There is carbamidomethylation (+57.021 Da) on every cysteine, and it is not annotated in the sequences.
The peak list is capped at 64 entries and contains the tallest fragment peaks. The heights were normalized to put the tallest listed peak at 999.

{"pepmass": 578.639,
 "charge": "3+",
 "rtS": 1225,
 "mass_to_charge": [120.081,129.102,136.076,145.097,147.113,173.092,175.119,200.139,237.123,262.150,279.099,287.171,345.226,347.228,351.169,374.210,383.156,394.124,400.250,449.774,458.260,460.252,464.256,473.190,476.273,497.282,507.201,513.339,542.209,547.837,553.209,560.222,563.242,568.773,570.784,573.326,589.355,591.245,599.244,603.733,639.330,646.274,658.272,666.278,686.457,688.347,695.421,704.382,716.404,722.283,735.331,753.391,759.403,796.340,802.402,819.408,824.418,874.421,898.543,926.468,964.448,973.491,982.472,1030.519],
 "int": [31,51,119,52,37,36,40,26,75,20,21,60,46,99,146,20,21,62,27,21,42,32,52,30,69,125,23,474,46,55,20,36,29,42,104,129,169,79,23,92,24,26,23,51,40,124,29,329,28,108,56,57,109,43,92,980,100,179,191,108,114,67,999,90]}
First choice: unassigned

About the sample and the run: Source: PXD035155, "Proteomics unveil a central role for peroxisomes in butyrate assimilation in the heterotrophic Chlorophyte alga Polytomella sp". The sample was obtained from Polytomella sp. SAG 198.80. The sample: strain: SAG 198.80; material: cells; medium: HBP medium with butyrate (1 gC/L); time: exponential growth phase. The digestion used trypsin. The instrument was Q Exactive HF.